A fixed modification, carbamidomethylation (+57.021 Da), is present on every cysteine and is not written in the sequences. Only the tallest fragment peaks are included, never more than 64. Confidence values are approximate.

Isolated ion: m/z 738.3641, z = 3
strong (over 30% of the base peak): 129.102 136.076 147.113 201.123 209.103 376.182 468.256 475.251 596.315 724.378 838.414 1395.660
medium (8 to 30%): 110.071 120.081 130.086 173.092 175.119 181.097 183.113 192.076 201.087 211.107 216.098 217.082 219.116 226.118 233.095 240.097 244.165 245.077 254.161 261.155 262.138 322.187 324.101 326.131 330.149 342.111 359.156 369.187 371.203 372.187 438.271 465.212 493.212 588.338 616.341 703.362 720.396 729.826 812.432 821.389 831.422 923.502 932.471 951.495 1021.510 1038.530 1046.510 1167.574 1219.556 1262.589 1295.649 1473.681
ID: RPDVQQNLSENTQDIVNDK [near certain]
Monoisotopic mass: 2212.0720 Da
Precursor mass error: -0.7 ppm
Explained intensity: 57%
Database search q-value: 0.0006
Observed mass: 2212.070 Da
Residues the ladder does not order: R1-P2
Ions assigned:
ion	m/z
y1	147.11
y2	262.14
y3	376.18
y4	475.25
y5	588.34
y6	703.36
y7	831.42
y8	932.47
y9	1046.51
y11	1262.59
b2	254.16
b3	369.19
b4	468.26
b5	596.32
b6	724.38
b7	838.41
b8	951.50
b9	1038.53
b10	1167.57
y1-H2O	129.10
y1-NH3	130.09
y3-NH3	359.16
b4-NH3++	226.12
b7-NH3	821.39
b9-NH3	1021.51
a8	923.50
int LS-H2O	183.11
int LS	201.12
int NT	216.10
int SE	217.08

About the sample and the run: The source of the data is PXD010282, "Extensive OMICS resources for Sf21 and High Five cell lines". Species in the dataset: Spodoptera frugiperda and Trichoplusia ni. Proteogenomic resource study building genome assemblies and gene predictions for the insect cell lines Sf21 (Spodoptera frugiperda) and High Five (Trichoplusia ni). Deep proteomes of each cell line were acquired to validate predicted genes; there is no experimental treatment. The sample: strain: Sf21; material: cells; extract: tryptic peptides, high pH reversed-phase prefractionated; method: MaxQuant Andromeda peak list, HCD FTMS. Proteolysis was carried out with trypsin. Peaks come from MaxQuant's processed lists, in which most multiply charged fragments are given as 1+.